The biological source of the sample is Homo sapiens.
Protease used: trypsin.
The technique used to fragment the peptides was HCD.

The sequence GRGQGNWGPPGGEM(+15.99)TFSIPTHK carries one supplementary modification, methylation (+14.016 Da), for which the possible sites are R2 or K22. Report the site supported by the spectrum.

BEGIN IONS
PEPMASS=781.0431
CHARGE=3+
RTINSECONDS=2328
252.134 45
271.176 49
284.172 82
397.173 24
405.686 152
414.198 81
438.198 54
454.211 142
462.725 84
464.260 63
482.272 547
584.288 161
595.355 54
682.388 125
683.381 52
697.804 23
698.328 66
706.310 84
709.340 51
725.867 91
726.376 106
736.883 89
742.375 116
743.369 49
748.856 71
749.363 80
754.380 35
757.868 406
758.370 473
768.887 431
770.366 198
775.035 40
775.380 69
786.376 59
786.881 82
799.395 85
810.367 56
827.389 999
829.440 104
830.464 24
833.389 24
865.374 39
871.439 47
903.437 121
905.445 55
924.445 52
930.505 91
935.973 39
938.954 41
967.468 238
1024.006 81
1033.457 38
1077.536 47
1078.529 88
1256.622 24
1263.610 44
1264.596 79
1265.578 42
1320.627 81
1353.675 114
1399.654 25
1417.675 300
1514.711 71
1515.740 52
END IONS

The peptide is GR(+14.02)GQGNWGPPGGEM(+15.99)TFSIPTHK; the site is R2. y4 at 482.272, y14^2 at 757.868 and b8 at 827.389 can be explained by R2 but not by K22.

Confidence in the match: 0.99
Marked peaks: 252.134 = internal GPP, 284.172 = y2, 405.686 = b8-17^2, 414.198 = b8^2, 438.198 = internal PPGGE, 454.211 = b9-17^2, 462.725 = b9^2, 464.260 = y4-18, 482.272 = y4, 584.288 = b6, 595.355 = y5, 682.388 = y6, 697.804 = b14-17^2, 706.310 = b14^2, 709.340 = y13^2, 725.867 = y14-64^2, 726.376 = y14-64^2 isotope, 742.375 = a7, 748.856 = y14-18^2, 749.363 = y14-17^2, 754.380 = y15-64^2, 757.868 = y14^2, 758.370 = y14^2 isotope, 770.366 = b7, 775.035 = precursor-18^3, 786.376 = y15^2, 786.881 = y15^2 isotope, 799.395 = a8, 810.367 = b8-17, 827.389 = b8, 865.374 = b17-17^2, 924.445 = b9, 930.505 = y8, 1077.536 = y9, 1078.529 = b11, 1256.622 = y12-64, 1263.610 = y11, 1320.627 = y12, 1353.675 = y13-64, 1399.654 = y13-18, 1417.675 = y13